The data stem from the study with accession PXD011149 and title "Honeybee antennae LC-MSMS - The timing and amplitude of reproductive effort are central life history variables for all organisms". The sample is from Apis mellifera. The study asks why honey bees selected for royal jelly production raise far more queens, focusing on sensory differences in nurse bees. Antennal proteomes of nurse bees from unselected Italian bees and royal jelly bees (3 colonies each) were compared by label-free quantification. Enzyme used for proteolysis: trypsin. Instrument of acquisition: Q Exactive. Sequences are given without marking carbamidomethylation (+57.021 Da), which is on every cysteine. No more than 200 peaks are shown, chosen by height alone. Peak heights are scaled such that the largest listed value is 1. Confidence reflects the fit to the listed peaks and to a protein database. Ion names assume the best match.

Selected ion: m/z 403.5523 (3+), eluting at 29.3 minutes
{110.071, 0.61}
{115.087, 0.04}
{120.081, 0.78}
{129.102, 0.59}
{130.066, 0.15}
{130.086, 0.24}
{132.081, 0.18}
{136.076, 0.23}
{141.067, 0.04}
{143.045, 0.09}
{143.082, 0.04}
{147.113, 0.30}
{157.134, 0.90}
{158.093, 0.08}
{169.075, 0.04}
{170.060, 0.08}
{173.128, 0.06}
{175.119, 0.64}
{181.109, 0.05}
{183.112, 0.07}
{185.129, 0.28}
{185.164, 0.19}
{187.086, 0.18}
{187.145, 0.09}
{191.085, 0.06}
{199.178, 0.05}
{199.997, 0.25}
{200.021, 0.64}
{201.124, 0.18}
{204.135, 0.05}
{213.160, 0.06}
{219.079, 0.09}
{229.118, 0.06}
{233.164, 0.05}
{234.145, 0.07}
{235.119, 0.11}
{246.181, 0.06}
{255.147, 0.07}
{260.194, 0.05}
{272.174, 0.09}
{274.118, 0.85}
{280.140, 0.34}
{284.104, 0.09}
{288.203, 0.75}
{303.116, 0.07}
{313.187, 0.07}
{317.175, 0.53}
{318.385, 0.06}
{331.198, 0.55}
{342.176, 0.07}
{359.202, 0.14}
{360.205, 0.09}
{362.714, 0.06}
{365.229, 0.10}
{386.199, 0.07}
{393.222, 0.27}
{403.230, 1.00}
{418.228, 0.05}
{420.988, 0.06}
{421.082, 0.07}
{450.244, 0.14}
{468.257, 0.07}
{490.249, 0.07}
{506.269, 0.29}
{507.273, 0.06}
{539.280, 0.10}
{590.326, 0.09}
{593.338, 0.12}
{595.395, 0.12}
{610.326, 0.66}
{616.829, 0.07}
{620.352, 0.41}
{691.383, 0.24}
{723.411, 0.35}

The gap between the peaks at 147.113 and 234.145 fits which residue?
The separation is 87.032, consistent with serine (S) at residue mass 87.032.

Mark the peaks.
157.134 a2, 610.326 y6, 110.071 immonium H, 129.102 y1-H2O, 331.198 y3, 723.411 y7, 280.140 int. AAH, 147.113 y1, 185.129 b2, 393.222 int. IAAH, 130.086 y1-NH3, 450.244 y4-H2O, 342.176 y9^3, 468.257 y4, 234.145 y2, 313.187 y3-H2O

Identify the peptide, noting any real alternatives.
ALDWIAAHPSK
Posterior probability: 0.99